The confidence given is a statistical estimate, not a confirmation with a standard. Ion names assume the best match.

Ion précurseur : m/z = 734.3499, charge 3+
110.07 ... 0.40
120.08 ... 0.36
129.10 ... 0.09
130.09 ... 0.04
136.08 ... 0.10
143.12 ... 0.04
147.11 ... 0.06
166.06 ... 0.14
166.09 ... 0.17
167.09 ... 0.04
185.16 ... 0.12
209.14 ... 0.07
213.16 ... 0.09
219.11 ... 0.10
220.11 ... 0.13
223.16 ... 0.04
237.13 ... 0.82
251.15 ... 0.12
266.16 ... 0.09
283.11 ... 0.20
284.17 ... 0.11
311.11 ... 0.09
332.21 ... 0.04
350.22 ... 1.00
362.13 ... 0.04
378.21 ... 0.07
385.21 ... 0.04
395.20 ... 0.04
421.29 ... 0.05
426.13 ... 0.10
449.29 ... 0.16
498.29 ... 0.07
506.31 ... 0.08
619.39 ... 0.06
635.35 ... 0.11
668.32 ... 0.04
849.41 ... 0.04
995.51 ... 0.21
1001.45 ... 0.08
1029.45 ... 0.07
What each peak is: 147.11: y1, 284.17: y2, 995.51: y9, 311.11: b2, 426.13: b3, 129.10: y1-18, 130.09: y1-17, 266.16: y2-18, 362.13: b3-64, 1029.45: b9-64, 283.11: a2, 395.20: internal-LSGH, 110.07: Imm-H, 136.08: Imm-Y
Leading candidate: M(ox)YDIC(cam)LSGHLPDASDLLHK, 90%
Chemical formula: C95H149N25O31S2 | Mass error: -0.6 ppm | Measured neutral mass: 2200.028 Da | Stretches of unproven order: M1-Y2, I4-L10, P11-L17

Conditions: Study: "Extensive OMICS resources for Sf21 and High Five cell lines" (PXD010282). Species in the dataset: Spodoptera frugiperda and Trichoplusia ni. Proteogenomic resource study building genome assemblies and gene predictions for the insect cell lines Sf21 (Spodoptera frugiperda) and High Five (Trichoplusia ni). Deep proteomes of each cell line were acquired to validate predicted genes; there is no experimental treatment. Digestion protease: trypsin. Processing: isotope clusters collapsed and converted to charge 1; other peaks left as measured.